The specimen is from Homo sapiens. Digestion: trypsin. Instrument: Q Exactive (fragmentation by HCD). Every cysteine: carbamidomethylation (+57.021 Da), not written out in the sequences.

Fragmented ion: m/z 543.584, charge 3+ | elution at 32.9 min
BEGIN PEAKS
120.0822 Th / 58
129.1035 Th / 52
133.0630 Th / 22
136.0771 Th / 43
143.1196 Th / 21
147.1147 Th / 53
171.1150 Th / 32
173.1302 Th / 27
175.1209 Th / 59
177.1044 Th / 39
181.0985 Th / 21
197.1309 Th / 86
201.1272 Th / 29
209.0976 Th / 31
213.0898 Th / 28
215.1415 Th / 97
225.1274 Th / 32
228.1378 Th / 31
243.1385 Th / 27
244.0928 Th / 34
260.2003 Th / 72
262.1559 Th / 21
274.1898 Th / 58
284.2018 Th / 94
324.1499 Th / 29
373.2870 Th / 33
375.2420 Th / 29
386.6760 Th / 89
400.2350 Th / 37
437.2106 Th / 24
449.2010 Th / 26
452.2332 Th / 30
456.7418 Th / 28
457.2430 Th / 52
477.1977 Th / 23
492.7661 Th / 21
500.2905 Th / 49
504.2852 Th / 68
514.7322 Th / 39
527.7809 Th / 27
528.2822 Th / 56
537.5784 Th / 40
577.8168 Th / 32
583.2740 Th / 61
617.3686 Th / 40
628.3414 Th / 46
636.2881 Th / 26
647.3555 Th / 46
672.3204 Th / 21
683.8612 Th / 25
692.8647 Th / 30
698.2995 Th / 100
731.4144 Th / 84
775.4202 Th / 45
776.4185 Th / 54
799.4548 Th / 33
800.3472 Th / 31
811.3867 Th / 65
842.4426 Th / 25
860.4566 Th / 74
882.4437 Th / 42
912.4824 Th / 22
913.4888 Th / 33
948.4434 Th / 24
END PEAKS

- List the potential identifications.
  1) EPMHWHLDMYNR	almost certain, 99%

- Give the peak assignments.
  y1 = 175.1209, y3 = 452.2332, y4 = 583.2740, y5 = 698.2995, y6 = 811.3867, y7 = 948.4434, y9^2 = 636.2881, b2-H2O = 209.0976, b4-H2O = 477.1977, b6-H2O = 800.3472, b8-H2O^2 = 514.7322, p-H2O^3 = 537.5784, imm(Y) = 136.0771

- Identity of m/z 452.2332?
  That's y3 at m/z 452.2332, in other words the last 3 residues (YNR), charge 1+.

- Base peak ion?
  The identity of the m/z 698.2995 peak is y5: the last 5 residues (DMYNR), charge 1+.

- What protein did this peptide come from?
  NADH dehydrogenase [ubiquinone] 1 beta subcomplex subunit 8, mitochondrial (NDUFB8, O95169), residues 103 to 114.